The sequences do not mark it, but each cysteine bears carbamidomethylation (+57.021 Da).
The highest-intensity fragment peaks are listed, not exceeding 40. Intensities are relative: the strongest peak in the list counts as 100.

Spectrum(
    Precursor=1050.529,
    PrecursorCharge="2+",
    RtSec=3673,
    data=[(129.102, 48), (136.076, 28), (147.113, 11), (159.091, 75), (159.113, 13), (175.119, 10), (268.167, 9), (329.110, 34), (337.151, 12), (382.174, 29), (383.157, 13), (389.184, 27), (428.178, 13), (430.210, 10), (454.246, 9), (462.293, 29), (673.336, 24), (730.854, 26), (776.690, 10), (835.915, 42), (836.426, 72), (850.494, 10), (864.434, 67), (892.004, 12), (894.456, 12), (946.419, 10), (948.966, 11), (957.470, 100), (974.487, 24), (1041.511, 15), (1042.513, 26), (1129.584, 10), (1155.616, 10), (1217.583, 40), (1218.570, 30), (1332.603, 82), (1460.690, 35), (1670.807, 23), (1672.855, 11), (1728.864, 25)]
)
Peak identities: 957.470 is y16(2+), 1332.603 is y11, 159.091 is imm(W), 864.434 is y15(2+), 835.915 is y14(2+), 1217.583 is y10, 1460.690 is y12, 136.076 is imm(Y), 730.854 is y12(2+), 673.336 is y5, 974.487 is y8, 1670.807 is y14, 1041.511 is precursor-H2O(2+), 159.113 is a2, 948.966 is y16-NH3(2+), 175.119 is y1, 430.210 is b4, 454.246 is int WGPL, 268.167 is int GPL
Best candidate: SVWGPLKDNESTISFYTR (99%)
Modified residues: none; Molecular formula: C95H142N24O30; Calculated mass: 2099.0324 Da; Explained intensity: 59%; Bond coverage: 9 of 17; Neutral mass: 2099.043 Da

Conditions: The sample analysed here came from Homo sapiens. Sample details: tag: FLAG. Protease: trypsin. Dissociation method: HCD.